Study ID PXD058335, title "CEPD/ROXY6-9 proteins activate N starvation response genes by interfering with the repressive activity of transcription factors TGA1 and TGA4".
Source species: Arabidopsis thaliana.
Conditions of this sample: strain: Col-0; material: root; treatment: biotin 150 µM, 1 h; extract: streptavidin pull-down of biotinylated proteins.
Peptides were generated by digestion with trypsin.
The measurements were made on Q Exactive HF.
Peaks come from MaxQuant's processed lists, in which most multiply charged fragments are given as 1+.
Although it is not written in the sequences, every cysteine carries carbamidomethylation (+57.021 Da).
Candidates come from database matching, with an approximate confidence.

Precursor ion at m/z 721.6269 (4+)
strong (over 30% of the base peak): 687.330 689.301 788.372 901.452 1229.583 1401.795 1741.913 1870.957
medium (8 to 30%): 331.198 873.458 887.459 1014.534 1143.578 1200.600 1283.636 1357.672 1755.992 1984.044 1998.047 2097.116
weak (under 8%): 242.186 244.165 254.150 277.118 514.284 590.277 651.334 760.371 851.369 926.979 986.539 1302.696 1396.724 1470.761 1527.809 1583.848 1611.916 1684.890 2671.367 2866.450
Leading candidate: ALNDHHVLLEGTLLKPNMVTPGSDSPK
How sure: good
Competing matches: nothing close
Modifications: none; Precursor mass error: -6.1 ppm; Bond coverage: 14 of 26
Interpreted peaks:
242.186 internal LK
244.165 y2
331.198 y3
590.277 y6
687.330 y7
788.372 y8
926.979 y18-H2O^2+
1229.583 y12
1283.636 b12-NH3
1357.672 y13
1396.724 b13-NH3
1470.761 y14
1583.848 y15
1684.890 y16
1741.913 y17
1870.957 y18
1984.044 y19
2097.116 y20